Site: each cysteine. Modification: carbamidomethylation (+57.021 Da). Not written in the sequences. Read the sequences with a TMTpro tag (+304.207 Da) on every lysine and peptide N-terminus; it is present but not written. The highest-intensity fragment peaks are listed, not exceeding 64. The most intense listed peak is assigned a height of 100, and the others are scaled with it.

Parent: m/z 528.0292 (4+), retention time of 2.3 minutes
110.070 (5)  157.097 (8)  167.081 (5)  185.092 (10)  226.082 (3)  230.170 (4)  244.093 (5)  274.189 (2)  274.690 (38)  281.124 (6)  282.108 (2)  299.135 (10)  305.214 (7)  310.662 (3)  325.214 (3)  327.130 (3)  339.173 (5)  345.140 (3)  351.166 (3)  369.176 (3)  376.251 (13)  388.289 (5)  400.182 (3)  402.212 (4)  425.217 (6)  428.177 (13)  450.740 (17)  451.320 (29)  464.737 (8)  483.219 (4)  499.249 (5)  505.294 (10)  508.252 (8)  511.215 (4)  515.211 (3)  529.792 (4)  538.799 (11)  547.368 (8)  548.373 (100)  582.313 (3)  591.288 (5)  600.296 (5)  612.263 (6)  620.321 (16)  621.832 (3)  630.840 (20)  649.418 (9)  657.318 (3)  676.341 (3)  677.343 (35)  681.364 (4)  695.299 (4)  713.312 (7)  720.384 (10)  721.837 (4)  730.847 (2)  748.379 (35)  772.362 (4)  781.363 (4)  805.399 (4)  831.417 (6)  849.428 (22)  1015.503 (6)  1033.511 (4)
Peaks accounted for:
m/z 451.320: y1+
m/z 548.373: y2+
m/z 274.690: y2++
m/z 649.418: y3+
m/z 325.214: y3++
m/z 538.799: y7++
m/z 582.313: y8++
m/z 630.840: y9++
m/z 681.364: y10++
m/z 376.251: b1+
m/z 505.294: b2+
m/z 620.321: b3+
m/z 677.343: b4+
m/z 748.379: b5+
m/z 849.428: b6+
m/z 1033.511: b8+
m/z 529.792: y7-H2O++
m/z 621.832: y9-H2O++
m/z 831.417: b6-H2O+
m/z 1015.503: b8-H2O+
m/z 720.384: a5+
m/z 157.097: int(PS-CO)
m/z 167.081: int(PS-H2O)
m/z 185.092: int(PS)
m/z 226.082: int(NE-H2O)
m/z 244.093: int(NE)
m/z 281.124: int(PSN-H2O)
m/z 299.135: int(PSN)
m/z 327.130: int(NET-H2O)
m/z 345.140: int(NET)
m/z 369.176: int(PSPS)
m/z 428.177: int(PSNE)
m/z 483.219: int(PSPSN)
m/z 612.263: int(PSPSNE)
m/z 305.214: cleaved tag
Top hit: AEDGATPSPSNETPK
ID confidence: 99%
Modifications: only the fixed ones | Formula: C77[13C]14H147N19[15N]4O33 | Intensity explained: 77% | Cleavages seen: 11 of 14 | From protein: Myristoylated alanine-rich C-kinase substrate (MARCKS, P29966) | Residues: 138-152 | Organism: Homo sapiens | Neutral mass: 2108.088 Da | Order not fixed by the main ion series: P9-E12

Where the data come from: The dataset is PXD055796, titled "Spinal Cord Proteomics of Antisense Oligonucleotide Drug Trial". The biological material was derived from Homo sapiens. Proteins were digested with trypsin. How were the spectra acquired? On Orbitrap Astral, using HCD.